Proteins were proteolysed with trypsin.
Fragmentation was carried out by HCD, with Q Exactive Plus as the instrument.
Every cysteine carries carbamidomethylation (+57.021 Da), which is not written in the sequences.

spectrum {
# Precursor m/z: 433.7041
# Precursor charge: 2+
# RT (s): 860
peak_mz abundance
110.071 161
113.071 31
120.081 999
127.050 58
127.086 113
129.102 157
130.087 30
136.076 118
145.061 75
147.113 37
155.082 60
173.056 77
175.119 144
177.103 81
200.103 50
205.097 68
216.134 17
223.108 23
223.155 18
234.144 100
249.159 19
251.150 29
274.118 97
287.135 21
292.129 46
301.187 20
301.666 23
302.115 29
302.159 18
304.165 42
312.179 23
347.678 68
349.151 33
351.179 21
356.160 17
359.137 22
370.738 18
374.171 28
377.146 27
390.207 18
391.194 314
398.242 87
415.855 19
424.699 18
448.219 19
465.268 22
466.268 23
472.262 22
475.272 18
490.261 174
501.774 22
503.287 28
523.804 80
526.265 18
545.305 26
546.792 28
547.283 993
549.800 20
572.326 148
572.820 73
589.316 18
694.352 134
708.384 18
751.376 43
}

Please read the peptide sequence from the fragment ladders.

Charge 2+ and m/z 433.7041 put the neutral mass of the precursor at 865.394 Da.

y-ion ladder, read starting at the C-terminus, from H2O plus a proton (19.018):
y1 175.119: +156.101 = R
y2 304.165: +129.046 = E
y3 391.194: +87.029 = S
y4 490.261: +99.067 = V
y5 547.283: +57.022 = G
y6 694.352: +147.069 = F
y7 751.376: +57.024 = G
From the last y ion to the intact peptide (MH+): 115.02 = a mass that would fit D

b series | from N-terminus | start H+ (1.007):
b2 173.056: +172.049 = perhaps D + G (order unknown)
b4 377.146: +204.090 = perhaps F + G (order unknown)

That gives [gap 115.02]GFGVSER; these steps do not settle the rest.

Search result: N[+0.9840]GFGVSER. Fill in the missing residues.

Gap 115.02 -> N[+0.9840] (115.027)
Total: 865.393 Da calculated, 865.394 Da from the precursor.

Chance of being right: 99%
Assigned peaks:
120.08 immonium F
145.06 a2+
173.06 b2+
175.12 y1+
177.10 internal-GF-CO
205.10 internal-GF
287.14 y2-NH3+
292.13 a3+
302.12 b3-H2O+
304.17 y2+
347.68 y6++
349.15 a4+
359.14 b4-H2O+
374.17 y3-NH3+
377.15 b4+
391.19 y3+
424.70 precursor-H2O++
490.26 y4+
547.28 y5+
694.35 y6+
751.38 y7+